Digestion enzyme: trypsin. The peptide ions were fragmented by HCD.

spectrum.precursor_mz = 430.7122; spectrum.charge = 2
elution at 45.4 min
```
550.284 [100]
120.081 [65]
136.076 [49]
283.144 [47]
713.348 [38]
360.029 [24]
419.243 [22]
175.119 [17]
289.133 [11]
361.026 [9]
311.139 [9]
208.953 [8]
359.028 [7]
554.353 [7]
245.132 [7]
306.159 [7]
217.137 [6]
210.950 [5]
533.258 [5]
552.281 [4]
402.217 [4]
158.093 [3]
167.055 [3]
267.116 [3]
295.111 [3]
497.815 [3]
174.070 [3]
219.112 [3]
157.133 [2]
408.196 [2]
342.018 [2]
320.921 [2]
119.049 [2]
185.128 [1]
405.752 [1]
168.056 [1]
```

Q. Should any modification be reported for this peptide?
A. None to report.

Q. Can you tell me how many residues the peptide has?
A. It has 6 residues.

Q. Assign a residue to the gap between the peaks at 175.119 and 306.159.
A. Between the peaks lies a gap of 131.040, matching methionine (M), for which the residue mass is 131.040.

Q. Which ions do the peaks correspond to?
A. 175.119 y1 +R, 306.159 y2 +M, 419.243 y3 +L, 550.284 y4 +M, 713.348 y5 +Y, 311.139 b2 +FY, 158.093 y1-NH3, 289.133 y2-NH3, 402.217 y3-NH3, 533.258 y4-NH3, 283.144 a2, 217.137 internal ML-CO, 245.132 internal ML, 267.116 internal YM-CO, 295.111 internal YM, 408.196 internal YML, 120.081 imm(F), 136.076 imm(Y)

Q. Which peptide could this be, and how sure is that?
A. FYMLMR - 99%

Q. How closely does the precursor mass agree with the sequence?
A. Theoretical m/z = 430.7115, thus error = +1.6 ppm.

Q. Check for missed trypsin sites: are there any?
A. None present.

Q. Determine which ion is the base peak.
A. That's y4 at m/z 550.284, in other words the last 4 residues (MLMR), charge 1+.